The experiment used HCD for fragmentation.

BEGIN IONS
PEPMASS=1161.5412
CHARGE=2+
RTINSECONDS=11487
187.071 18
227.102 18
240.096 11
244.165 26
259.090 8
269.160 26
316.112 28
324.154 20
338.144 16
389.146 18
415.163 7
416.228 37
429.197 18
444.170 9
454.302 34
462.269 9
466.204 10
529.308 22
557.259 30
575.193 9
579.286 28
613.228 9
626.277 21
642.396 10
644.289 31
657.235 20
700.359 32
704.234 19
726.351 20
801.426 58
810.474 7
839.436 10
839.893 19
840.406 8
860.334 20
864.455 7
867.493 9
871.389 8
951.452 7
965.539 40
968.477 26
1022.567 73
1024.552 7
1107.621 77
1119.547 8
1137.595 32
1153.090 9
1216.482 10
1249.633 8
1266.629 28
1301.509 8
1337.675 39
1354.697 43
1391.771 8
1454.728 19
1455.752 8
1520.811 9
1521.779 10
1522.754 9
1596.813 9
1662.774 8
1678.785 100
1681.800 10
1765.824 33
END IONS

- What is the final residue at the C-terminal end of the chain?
  It is histidine (H).

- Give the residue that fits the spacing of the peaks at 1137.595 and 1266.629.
  They sit 129.034 apart, and that matches glutamate (E) (residue mass 129.043).

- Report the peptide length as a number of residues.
  21 residues long.

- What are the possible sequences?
  IGEEQSPEDAEDGPPELLFIH (prob. 0.99)

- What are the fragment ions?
  - internal-GE, 187.071
- internal-PE, 227.102
- internal-EE, 259.090
- y2, 269.160
- internal-GEE, 316.112
- internal-PPE, 324.154
- y3, 416.228
- b4, 429.197
- internal-GEEQ, 444.170
- y4, 529.308
- b5, 557.259
- b6-H2O, 626.277
- y5, 642.396
- b6, 644.289
- internal-PEDAED, 657.235
- y15 2+, 839.893
- y8, 965.539
- y9, 1022.567
- y10, 1137.595
- y11, 1266.629
- y12, 1337.675
- y15, 1678.785
- y16, 1765.824

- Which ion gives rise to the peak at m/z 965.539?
  The ion y8 gives the peak at m/z 965.539; it corresponds to the last 8 residues (PPELLFIH), charge 1+.

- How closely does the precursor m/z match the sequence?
  The calculated value is m/z 1161.5422, and the resulting error is -0.9 ppm.

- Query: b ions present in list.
  b4, b5 and b6.

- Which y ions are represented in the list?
  y2, y3, y4, y5, y8, y9, y10, y11, y12, y15 and y16.